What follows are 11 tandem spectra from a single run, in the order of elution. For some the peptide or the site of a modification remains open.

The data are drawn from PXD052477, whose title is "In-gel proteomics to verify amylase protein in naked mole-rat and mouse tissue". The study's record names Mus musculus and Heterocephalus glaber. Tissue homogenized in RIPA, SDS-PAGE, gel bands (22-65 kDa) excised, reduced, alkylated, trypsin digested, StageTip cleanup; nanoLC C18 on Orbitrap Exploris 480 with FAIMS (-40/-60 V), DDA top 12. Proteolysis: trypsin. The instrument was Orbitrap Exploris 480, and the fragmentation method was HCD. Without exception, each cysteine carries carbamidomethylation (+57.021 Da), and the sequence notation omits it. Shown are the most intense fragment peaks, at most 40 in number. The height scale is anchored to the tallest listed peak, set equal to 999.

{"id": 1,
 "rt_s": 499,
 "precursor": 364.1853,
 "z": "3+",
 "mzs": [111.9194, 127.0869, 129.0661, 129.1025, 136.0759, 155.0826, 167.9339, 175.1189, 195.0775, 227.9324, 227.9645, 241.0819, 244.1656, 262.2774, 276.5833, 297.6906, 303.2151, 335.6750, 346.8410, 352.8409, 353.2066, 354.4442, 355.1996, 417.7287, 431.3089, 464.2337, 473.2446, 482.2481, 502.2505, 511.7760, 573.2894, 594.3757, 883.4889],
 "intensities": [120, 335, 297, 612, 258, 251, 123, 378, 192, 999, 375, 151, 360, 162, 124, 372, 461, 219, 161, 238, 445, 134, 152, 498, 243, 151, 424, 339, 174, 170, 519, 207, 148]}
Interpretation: no peptide assigned

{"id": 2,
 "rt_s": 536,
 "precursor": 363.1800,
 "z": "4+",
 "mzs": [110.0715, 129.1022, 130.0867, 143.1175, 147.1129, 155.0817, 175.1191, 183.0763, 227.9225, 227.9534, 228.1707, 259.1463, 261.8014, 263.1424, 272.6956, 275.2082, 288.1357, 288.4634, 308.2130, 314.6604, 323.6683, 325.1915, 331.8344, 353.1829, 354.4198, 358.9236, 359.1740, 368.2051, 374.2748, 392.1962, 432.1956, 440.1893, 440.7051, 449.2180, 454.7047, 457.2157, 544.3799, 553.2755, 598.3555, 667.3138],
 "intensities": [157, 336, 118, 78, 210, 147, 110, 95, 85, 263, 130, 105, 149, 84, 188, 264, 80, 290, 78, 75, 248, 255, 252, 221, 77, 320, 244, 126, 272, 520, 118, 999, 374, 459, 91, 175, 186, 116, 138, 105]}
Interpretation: not identified

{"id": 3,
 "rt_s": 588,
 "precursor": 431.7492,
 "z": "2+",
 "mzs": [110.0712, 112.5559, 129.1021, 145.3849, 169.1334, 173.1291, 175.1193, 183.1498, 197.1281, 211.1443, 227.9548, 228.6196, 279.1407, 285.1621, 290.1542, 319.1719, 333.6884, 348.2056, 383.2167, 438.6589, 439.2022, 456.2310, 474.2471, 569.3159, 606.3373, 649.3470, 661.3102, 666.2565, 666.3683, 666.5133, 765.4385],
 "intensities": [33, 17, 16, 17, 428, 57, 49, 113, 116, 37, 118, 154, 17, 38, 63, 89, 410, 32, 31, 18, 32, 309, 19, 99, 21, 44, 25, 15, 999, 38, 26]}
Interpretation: PVPIHGSR
Certainty: 0.90
Peak identities: 175.1193 [y1 +R], 319.1719 [y3 +GS], 456.2310 [y4 +H], 228.6196 [y4 2+], 569.3159 [y5 +I], 285.1621 [y5 2+], 666.3683 [y6 +P], 333.6884 [y6 2+], 765.4385 [y7 +V], 197.1281 [b2 +PV], 439.2022 [y4-NH3], 649.3470 [y6-NH3], 169.1334 [a2], 183.1498 [PI-CO internal], 211.1443 [PI internal], 348.2056 [PIH internal], 110.0712 [imm H]

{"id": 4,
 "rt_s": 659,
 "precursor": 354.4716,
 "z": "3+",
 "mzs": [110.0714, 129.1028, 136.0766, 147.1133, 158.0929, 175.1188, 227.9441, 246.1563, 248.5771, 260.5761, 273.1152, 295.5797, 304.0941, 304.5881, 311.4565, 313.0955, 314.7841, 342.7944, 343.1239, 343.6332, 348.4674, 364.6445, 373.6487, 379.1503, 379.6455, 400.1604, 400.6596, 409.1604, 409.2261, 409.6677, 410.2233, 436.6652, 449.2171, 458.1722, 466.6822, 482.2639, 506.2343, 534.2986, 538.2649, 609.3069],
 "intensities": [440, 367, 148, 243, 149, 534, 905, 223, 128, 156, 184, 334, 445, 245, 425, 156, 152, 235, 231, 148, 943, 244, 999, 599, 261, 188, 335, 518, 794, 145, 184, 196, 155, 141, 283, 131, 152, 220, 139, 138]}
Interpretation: unassigned

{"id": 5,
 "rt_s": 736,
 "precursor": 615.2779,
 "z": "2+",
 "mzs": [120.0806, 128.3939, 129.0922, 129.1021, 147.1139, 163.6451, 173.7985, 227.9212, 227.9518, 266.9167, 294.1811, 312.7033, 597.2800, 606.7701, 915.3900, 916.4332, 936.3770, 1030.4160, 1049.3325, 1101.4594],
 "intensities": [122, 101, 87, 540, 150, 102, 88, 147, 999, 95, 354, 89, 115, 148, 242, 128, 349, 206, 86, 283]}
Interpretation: unassigned

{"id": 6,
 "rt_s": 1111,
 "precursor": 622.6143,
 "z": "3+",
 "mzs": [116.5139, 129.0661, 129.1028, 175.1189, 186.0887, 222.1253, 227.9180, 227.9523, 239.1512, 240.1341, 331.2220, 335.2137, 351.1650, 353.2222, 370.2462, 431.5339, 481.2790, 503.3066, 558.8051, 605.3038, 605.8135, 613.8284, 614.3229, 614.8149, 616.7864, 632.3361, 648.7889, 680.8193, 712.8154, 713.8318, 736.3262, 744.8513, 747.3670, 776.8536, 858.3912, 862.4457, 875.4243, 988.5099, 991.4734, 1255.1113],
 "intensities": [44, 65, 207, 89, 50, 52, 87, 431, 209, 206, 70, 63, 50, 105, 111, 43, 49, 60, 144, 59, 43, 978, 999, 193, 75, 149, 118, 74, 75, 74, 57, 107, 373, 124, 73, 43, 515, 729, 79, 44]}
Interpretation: GAGQQQSQEM(+15.99)MEVDRR
Certainty: 0.45
Alternatives: GAGQQQSQEMM(+15.99)EVDRR (prob. 0.45)
Peak identities (top candidate): 175.1189 [y1 +R], 331.2220 [y2 +R], 648.7889 [y10 2+], 712.8154 [y11 2+ +Q], 776.8536 [y12 2+ +Q], 129.0661 [b2 +GA], 186.0887 [b3 +G], 616.7864 [y10-CH4SO 2+], 680.8193 [y11-CH4SO 2+], 744.8513 [y12-CH4SO 2+]

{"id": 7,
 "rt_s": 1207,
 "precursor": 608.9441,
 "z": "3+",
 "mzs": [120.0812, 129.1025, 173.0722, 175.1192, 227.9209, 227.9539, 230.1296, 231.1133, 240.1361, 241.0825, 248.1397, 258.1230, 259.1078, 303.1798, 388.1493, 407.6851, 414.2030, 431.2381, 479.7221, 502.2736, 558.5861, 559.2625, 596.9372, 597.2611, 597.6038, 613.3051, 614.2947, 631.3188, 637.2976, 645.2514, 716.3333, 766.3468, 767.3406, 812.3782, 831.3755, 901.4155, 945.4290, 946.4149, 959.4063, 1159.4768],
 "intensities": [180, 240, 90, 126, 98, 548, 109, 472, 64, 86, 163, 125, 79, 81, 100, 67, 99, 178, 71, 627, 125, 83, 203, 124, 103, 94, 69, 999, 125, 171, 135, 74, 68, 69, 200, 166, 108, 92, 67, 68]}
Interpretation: no reliable match

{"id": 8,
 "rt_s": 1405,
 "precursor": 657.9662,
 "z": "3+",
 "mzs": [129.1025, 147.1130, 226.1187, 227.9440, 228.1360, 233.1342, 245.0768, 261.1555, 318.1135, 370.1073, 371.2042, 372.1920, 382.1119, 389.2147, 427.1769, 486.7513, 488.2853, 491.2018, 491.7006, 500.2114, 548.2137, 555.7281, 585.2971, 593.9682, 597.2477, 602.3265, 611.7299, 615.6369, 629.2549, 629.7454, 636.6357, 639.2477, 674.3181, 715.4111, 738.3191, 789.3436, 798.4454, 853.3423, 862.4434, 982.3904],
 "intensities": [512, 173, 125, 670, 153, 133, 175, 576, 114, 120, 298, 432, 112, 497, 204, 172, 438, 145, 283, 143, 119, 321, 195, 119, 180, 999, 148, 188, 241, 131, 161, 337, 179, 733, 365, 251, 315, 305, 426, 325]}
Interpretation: no confident match

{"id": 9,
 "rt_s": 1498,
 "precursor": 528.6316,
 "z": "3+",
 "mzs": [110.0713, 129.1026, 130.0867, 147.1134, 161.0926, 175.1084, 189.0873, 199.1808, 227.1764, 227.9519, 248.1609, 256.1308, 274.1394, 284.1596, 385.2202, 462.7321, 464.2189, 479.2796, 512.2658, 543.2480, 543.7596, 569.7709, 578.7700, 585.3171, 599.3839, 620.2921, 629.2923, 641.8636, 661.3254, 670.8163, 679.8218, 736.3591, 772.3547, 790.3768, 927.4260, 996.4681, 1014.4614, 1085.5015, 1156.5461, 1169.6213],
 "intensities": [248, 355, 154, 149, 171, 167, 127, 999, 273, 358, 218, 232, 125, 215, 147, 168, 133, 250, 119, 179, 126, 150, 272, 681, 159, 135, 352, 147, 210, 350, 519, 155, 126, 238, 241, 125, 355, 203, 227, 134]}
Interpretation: TSLIPDSRDPQKVK
Certainty: 0.90
Peak identities: 147.1134 [y1 +K], 599.3839 [y5], 479.2796 [y8 2+ +SRD], 1169.6213 [y10 +PD], 585.3171 [y10 2+], 641.8636 [y11 2+ +I], 189.0873 [b2 +TS], 129.1026 [y1-H2O], 130.0867 [y1-NH3], 284.1596 [b3-H2O], 161.0926 [a2]

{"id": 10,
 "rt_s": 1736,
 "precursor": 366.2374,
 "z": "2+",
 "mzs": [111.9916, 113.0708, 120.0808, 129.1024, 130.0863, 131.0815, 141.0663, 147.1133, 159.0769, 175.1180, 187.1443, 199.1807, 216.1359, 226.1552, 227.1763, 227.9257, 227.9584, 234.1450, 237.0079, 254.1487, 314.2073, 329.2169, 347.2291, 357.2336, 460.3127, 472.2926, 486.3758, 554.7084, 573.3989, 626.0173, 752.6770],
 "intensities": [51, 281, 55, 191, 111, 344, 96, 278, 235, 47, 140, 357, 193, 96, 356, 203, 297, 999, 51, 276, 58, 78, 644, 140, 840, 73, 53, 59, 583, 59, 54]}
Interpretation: no reliable match

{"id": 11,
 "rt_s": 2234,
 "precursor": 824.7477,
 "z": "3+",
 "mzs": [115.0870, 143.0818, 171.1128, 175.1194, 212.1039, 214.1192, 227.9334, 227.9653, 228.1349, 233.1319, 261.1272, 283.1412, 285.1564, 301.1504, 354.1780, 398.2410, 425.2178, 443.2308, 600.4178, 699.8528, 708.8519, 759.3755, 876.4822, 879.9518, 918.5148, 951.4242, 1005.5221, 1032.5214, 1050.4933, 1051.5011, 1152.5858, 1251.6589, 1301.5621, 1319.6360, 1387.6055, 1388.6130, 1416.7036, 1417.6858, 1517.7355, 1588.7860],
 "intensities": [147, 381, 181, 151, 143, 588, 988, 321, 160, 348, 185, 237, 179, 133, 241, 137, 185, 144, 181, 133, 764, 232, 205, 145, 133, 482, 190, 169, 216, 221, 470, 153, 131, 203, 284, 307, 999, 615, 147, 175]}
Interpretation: unassigned